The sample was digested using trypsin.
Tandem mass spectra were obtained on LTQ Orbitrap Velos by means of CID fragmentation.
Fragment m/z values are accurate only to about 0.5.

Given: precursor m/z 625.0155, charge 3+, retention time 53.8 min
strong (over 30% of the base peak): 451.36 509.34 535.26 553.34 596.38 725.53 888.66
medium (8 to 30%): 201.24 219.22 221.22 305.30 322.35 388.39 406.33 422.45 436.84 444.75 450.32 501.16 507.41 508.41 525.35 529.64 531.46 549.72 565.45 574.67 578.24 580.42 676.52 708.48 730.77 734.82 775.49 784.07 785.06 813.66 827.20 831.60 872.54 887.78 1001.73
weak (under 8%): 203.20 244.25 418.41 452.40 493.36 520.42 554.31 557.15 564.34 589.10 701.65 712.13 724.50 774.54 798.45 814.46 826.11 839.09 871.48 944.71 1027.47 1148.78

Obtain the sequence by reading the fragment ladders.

Neutral mass 1872.025 Da (precursor m/z 625.0155, 3+).

y series | from C-terminus | start H2O + H+ (19.018):
y1 451.36: +432.34 = K(+304.21)
y2 565.45: +114.09 = N
y3 725.53: +160.08 = C(+57.02)
y4 872.54: +147.01 = a gap consistent with F, or M(+15.99)
Last y ion to MH+: 1000.49 = unidentified residues

The b series is read from the N-terminus and starts from a proton (1.007):
b? 676.52: +675.51 = unidentified residues
b? 775.49: +98.97 = V
b? 888.66: +113.17 = L/I
b? 1001.73: +113.07 = L/I
b? 1148.78: +147.05 = a gap consistent with F, or M(+15.99)
MH+ minus water minus the last b ion: 706.24 = unidentified residues

That gives [gap 675.51]VLL[gap 147.05]C[Carbamidomethyl]NK[iTRAQ8plex]; these steps do not settle the rest. Any L could be I.

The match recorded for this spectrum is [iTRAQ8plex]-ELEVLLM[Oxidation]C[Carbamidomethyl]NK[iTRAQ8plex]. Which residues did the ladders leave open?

- [iTRAQ8plex]-ELE: calculated 675.375, observed 675.51
- M[Oxidation]: calculated 147.035, observed 147.05
Calculated mass 1872.031 Da; observed 1872.025 Da.

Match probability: 0.99
Peak annotations: a1 406.33; y4++ 436.84; b5++ 444.75; y1 451.36; y1 M+1 452.40; y5++ 493.36; y2 565.45; b3 676.52; y3-NH3 708.48; y3 725.53; b4 775.49; y4 872.54; b5 888.66; b6 1001.73; b7 1148.78